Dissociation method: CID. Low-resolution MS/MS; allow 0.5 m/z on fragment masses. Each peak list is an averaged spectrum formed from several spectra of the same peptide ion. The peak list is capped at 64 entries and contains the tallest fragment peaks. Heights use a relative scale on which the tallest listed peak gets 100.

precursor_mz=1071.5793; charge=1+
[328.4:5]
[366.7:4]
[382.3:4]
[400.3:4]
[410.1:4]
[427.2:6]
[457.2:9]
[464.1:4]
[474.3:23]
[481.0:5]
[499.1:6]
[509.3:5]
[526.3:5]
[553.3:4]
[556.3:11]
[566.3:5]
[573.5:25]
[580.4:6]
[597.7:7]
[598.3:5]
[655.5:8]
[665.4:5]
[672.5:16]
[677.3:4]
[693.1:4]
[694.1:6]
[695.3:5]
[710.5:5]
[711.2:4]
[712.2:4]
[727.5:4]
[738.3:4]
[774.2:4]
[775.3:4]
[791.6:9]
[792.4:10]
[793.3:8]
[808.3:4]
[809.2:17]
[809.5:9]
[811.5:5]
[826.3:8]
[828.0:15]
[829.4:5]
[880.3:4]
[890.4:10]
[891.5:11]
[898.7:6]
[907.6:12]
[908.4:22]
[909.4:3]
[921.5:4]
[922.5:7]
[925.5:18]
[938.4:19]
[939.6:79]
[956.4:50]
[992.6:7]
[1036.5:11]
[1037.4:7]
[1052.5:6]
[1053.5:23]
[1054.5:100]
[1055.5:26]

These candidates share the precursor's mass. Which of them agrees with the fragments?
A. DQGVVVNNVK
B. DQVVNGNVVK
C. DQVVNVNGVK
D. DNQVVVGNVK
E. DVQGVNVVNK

(A)

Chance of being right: 0.99
Peak annotations: 474.3 y4; 573.5 y5; 672.5 y6; 956.4 y9; 826.3 b8; 925.5 b9; 457.2 y4-NH3; 556.3 y5-NH3; 939.6 y9-NH3; 907.6 b9-H2O; 1053.5 precursor-H2O; 1054.5 precursor-NH3